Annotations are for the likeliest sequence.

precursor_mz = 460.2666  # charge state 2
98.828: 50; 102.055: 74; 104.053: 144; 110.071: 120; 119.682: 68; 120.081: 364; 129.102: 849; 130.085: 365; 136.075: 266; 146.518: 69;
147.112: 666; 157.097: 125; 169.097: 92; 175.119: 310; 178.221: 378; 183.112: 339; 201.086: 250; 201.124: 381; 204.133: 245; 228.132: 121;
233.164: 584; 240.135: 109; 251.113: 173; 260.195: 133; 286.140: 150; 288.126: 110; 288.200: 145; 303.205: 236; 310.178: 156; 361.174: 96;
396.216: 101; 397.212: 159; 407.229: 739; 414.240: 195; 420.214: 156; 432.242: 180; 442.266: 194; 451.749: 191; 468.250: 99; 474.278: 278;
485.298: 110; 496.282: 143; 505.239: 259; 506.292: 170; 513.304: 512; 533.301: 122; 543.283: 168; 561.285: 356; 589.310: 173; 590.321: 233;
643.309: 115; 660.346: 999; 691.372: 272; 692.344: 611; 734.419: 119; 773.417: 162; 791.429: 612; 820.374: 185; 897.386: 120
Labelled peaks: 147.112 = y1 +K; 310.178 = y2 +Y; 407.229 = y3 +P; 506.292 = y4 +V; 734.419 = y6 +VE; 791.429 = y7 +G; 396.216 = y7^2; 414.240 = b4; 513.304 = b5 +V; 773.417 = b7 +PY; 129.102 = y1-H2O; 130.085 = y1-NH3; 169.097 = b2-NH3; 397.212 = b4-NH3; 496.282 = b5-NH3; 451.749 = p-NH3^2; 286.140 = int GVE; 102.055 = imm. E; 136.075 = imm. Y
Top hit: KGVEVPYK (firm, 99%)
Formula: C43H70N10O12
Matched intensity: 38%
Bonds covered: 6 of 7
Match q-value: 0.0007
Precursor neutral mass: 918.519 Da
Order taken from the database: V3-E4

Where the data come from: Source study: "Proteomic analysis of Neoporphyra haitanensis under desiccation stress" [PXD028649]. Species sampled: Pyropia haitanensis. Recorded for this sample: material: thalli; treatment: desiccation to 5% relative water content. Protein digestion was performed with trypsin. For these measurements the instrument was Orbitrap Fusion Lumos and fragmentation was done by HCD.